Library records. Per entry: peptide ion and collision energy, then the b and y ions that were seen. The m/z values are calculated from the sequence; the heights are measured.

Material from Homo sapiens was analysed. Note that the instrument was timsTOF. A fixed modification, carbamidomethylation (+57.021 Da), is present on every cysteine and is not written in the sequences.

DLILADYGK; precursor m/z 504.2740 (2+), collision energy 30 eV
MZ=229.118|INT=41 [b2]
MZ=342.202|INT=16 [b3]
MZ=367.198|INT=32 [y3]
MZ=482.225|INT=30 [y4]
MZ=553.262|INT=71 [y5]
MZ=666.346|INT=100 [y6]
MZ=779.430|INT=35 [y7]

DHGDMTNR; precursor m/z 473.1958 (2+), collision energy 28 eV
MZ=253.093|INT=27 [b2]
MZ=289.162|INT=8 [y2]
MZ=310.115|INT=33 [b3]
MZ=390.210|INT=43 [y3]
MZ=425.142|INT=29 [b4]
MZ=521.250|INT=17 [y4]
MZ=556.182|INT=13 [b5]
MZ=636.277|INT=32 [y5]
MZ=657.230|INT=41 [b6]
MZ=693.298|INT=100 [y6]
MZ=771.273|INT=16 [b7]

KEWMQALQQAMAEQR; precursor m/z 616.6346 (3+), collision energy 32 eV
MZ=303.178|INT=43 [y2]
MZ=508.255|INT=38 [b8 2+]
MZ=634.298|INT=69 [y5]
MZ=705.335|INT=18 [y6]
MZ=774.360|INT=100 [b6]
MZ=833.393|INT=37 [y7]
MZ=837.392|INT=44 [b14 2+]
MZ=961.452|INT=75 [y8]

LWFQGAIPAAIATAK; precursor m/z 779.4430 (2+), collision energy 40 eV
MZ=300.171|INT=100 [b2]
MZ=390.235|INT=29 [y4]
MZ=447.239|INT=37 [b3]
MZ=503.319|INT=36 [y5]
MZ=574.356|INT=28 [y6]
MZ=575.298|INT=49 [b4]
MZ=632.319|INT=21 [b5]
MZ=645.393|INT=25 [y7]
MZ=703.356|INT=22 [b6]
MZ=742.446|INT=37 [y8]
MZ=816.440|INT=6 [b7]
MZ=855.530|INT=27 [y9]
MZ=926.567|INT=23 [y10]
MZ=983.588|INT=36 [y11]
MZ=1111.647|INT=26 [y12]
MZ=1258.715|INT=43 [y13]

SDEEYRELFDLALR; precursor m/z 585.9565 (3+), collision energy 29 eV
MZ=359.240|INT=80 [y3]
MZ=587.351|INT=56 [y5]
MZ=712.880|INT=72 [y11 2+]
MZ=734.420|INT=74 [y6]
MZ=777.402|INT=100 [y12 2+]
MZ=780.316|INT=80 [b6]
MZ=976.546|INT=42 [y8]

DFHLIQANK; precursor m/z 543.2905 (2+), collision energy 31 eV
MZ=261.156|INT=29 [y2]
MZ=400.162|INT=100 [b3]
MZ=460.251|INT=22 [y4]
MZ=513.246|INT=100 [b4]
MZ=573.336|INT=37 [y5]
MZ=626.330|INT=38 [b5]
MZ=686.420|INT=29 [y6]
MZ=754.388|INT=9 [b6]
MZ=823.478|INT=18 [y7]
MZ=825.425|INT=3 [b7]
MZ=939.468|INT=23 [b8]

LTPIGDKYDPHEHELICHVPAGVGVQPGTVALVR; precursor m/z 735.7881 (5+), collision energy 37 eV
MZ=387.271|INT=37 [y3]
MZ=406.753|INT=25 [y8 2+]
MZ=458.309|INT=56 [y4]
MZ=557.377|INT=9 [y5]
MZ=658.425|INT=18 [y6]
MZ=710.917|INT=4 [y15 2+]
MZ=715.446|INT=35 [y7]
MZ=752.365|INT=30 [b13 2+]
MZ=812.499|INT=100 [y8]
MZ=816.886|INT=30 [b14 2+]
MZ=873.428|INT=52 [b15 2+]
MZ=888.483|INT=42 [b8]
MZ=929.970|INT=45 [b16 2+]
MZ=1003.509|INT=28 [b9]
MZ=1009.986|INT=18 [b17 2+]
MZ=1128.049|INT=29 [b19 2+]
MZ=1176.576|INT=13 [b20 2+]
MZ=1237.621|INT=25 [b11]

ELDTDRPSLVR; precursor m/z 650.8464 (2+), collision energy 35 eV
MZ=387.271|INT=82 [y3]
MZ=571.356|INT=58 [y5]
MZ=730.337|INT=100 [b6]
MZ=914.421|INT=48 [b8]
MZ=1058.559|INT=60 [y9]
MZ=1126.574|INT=54 [b10]

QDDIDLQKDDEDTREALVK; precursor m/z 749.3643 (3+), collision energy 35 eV
MZ=359.120|INT=29 [b3]
MZ=408.751|INT=67 [y7 2+]
MZ=587.231|INT=36 [b5]
MZ=709.860|INT=56 [y12 2+]
MZ=773.889|INT=47 [y13 2+]
MZ=887.945|INT=38 [y15 2+]
MZ=931.521|INT=35 [y8]
MZ=944.487|INT=47 [y16 2+]
MZ=1002.000|INT=100 [y17 2+]
MZ=1059.513|INT=13 [y18 2+]
MZ=1175.590|INT=27 [y10]